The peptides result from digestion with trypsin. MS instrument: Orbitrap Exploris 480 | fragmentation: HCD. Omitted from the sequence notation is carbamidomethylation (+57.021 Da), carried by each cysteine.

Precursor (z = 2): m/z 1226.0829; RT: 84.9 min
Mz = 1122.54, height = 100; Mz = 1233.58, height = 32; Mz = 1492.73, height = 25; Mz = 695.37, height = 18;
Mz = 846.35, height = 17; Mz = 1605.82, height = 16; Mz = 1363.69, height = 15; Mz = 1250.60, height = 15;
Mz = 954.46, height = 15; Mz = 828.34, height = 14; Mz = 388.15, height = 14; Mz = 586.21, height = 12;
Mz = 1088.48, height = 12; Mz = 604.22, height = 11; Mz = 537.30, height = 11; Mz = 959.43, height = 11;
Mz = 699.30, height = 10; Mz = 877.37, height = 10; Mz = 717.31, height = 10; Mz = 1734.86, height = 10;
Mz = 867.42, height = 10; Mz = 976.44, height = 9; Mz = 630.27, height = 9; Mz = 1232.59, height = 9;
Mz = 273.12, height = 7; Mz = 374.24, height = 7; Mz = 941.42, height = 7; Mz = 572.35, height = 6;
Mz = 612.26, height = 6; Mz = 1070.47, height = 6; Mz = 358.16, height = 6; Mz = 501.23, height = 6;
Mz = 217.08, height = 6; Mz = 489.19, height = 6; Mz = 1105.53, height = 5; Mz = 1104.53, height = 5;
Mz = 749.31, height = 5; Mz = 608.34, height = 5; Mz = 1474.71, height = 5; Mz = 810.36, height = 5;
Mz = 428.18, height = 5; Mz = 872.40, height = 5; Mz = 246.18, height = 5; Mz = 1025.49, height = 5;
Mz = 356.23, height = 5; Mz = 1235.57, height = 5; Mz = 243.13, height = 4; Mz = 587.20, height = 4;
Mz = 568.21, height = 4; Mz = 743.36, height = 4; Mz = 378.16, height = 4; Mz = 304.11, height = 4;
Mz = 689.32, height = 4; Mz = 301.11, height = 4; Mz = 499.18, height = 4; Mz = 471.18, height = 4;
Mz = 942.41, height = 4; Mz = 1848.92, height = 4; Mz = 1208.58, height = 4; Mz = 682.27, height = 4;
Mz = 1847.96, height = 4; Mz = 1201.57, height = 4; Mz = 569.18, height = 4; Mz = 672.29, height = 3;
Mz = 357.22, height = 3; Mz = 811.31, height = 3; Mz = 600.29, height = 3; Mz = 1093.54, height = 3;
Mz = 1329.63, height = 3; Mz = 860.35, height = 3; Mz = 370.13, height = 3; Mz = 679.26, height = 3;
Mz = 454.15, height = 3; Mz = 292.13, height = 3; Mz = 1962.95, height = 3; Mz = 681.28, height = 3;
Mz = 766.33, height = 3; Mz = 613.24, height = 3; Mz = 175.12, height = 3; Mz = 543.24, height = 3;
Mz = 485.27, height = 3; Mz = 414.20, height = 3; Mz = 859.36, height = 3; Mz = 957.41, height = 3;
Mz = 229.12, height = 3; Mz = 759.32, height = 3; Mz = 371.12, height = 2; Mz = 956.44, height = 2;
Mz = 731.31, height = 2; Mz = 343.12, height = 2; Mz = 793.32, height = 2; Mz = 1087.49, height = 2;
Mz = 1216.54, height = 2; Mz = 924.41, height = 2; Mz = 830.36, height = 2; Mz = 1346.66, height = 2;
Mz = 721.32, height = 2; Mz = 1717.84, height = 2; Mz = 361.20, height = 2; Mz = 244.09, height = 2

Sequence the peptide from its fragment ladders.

The uncharged mass of the precursor at m/z 1226.0829 (2+) is 2450.151 Da.

y ladder, read from the C-terminal end, beginning with water plus a proton (19.018):
y2 246.18: +227.16 = maybe K + V; order not shown
y3 374.24: +128.06 = Q
y4 537.30: +163.06 = Y
y5 608.34: +71.04 = A
y6 695.37: +87.03 = S
y8 867.42: +172.05 = maybe D + G; order not shown
y9 954.46: +87.04 = S
y10 1025.49: +71.03 = A
y11 1122.54: +97.05 = P
y12 1250.60: +128.06 = Q
y13 1363.69: +113.09 = L/I
y14 1492.73: +129.04 = E
y15 1605.82: +113.09 = L/I
y16 1734.86: +129.04 = E
y17 1847.96: +113.10 = L/I
Final y -> MH+: 603.20 = an open gap

The b ions, taken from the N-terminus, build up from a proton (1.007):
b2 217.08: +216.07 = maybe D + T, or E + S; order not shown
b3 304.11: +87.03 = S
b5 489.19: +185.08 = maybe A + N, or G + Q; order not shown
b6 604.22: +115.03 = D
b7 717.31: +113.09 = L/I
b8 846.35: +129.04 = E
b9 959.43: +113.08 = L/I
b10 1088.48: +129.05 = E
b11 1201.57: +113.09 = L/I
b12 1329.63: +128.06 = Q

The steps fix <216.07>S<185.08>DLELELQPAS<172.05>SAYQ<227.16>, where a mass stands for residues that they leave open. Each L may be isoleucine.

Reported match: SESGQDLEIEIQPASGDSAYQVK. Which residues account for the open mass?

SE weighs 216.075, for the gap of 216.07.
GQ weighs 185.080, for the gap of 185.08.
GD weighs 172.048, for the gap of 172.05.
VK weighs 227.163, for the gap of 227.16.
Whole peptide: calculated 2450.145 Da, measured 2450.151.

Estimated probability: 0.99
Peak annotations: 1122.54 = y(11), 1233.58 = y(12)-NH3, 1492.73 = y(14), 695.37 = y(6), 846.35 = b(8), 1605.82 = y(15), 1363.69 = y(13), 1250.60 = y(12), 954.46 = y(9), 828.34 = b(8)-H2O, 388.15 = int SGQD, 586.21 = b(6)-H2O, 1088.48 = b(10), 604.22 = b(6), 537.30 = y(4), 959.43 = b(9), 699.30 = b(7)-H2O, 717.31 = b(7), 1734.86 = y(16), 867.42 = y(8), 1232.59 = y(12)-H2O, 273.12 = int SGQ, 374.24 = y(3), 941.42 = b(9)-H2O, 1070.47 = b(10)-H2O, 358.16 = int DLE, 217.08 = b(2), 489.19 = b(5), 1105.53 = y(11)-NH3, 1104.53 = y(11)-H2O, 608.34 = y(5), 1474.71 = y(14)-H2O, 428.18 = int PASGD, 246.18 = y(2), 1025.49 = y(10), 356.23 = y(3)-H2O, 243.13 = int LE, 587.20 = b(6)-NH3, 304.11 = b(3), 689.32 = a(7), 301.11 = int GQD, 942.41 = b(9)-NH3, 1847.96 = y(17), 1201.57 = b(11), 1329.63 = b(12), 292.13 = int YQ, 485.27 = int LEIE, 414.20 = int GQDL, 229.12 = int DL, 343.12 = b(4)-H2O, 1346.66 = y(13)-NH3, 1717.84 = y(16)-NH3, 244.09 = int QD